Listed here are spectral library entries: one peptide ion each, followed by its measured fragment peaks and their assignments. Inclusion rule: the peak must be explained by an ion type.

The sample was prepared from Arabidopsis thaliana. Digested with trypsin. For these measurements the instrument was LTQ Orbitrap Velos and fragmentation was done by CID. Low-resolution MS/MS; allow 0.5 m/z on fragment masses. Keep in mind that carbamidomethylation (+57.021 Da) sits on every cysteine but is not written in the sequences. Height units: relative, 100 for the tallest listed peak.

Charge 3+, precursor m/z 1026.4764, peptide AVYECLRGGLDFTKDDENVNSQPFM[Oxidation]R
1) [566.41]=34 "y4"
2) [781.47]=25 "y6"
3) [798.80]=17 "y13²⁺"
4) [854.57]=16 "b15-H2O²⁺"
5) [863.67]=52 "b15²⁺"
6) [892.56]=25 "b7"
7) [895.53]=57 "y7"
8) [896.56]=20 "y7 M+1"
9) [920.91]=36 "b16²⁺"
10) [969.94]=19 "y24³⁺"
11) [994.50]=46 "y8"
12) [1042.83]=20 "b18²⁺"
13) [1108.60]=36 "y9"
14) [1119.72]=23 "b10"
15) [1120.78]=14 "b10 M+1"
16) [1140.29]=14 "b20-H2O²⁺"
17) [1234.77]=100 "b11"
18) [1235.73]=51 "b11 M+1"
19) [1237.72]=25 "y10"
20) [1238.72]=15 "y10 M+1"
21) [1247.93]=24 "b22-H2O²⁺"
22) [1256.91]=42 "b22²⁺"
23) [1352.77]=17 "y11"
24) [1381.89]=25 "b12"
25) [1382.75]=16 "b12 M+1"
26) [1467.75]=33 "y12"
27) [1468.79]=17 "y12 M+1"
28) [1482.87]=37 "b13"
29) [1483.81]=22 "b13 M+1"
Estimated probability: 99%

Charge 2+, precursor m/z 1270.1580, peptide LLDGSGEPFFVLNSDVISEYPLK
1) [502.39]=6 "y4-H2O"
2) [520.32]=12 "y4"
3) [654.46]=10 "b7-H2O"
4) [672.32]=8 "b7"
5) [736.40]=20 "y6"
6) [737.55]=9 "y6 M+1"
7) [849.52]=11 "y7"
8) [850.56]=6 "y7 M+1"
9) [934.67]=16 "y16²⁺"
10) [948.70]=12 "y8"
11) [1063.63]=10 "b10 or y9"
12) [1099.81]=10 "y20²⁺"
13) [1144.66]=6 "b11-H2O"
14) [1150.66]=32 "y10"
15) [1151.71]=7 "y10 M+1"
16) [1162.69]=25 "b11"
17) [1377.83]=100 "y12"
18) [1378.77]=44 "y12 M+1"
19) [1476.86]=41 "y13"
20) [1477.83]=33 "y13 M+1"
21) [1624.03]=32 "y14"
22) [1624.98]=19 "y14 M+1"
23) [1868.11]=79 "y16"
24) [1869.17]=87 "y16 M+1"
25) [1997.13]=6 "y17"
26) [1998.20]=6 "y17 M+1"
Estimated probability: 99%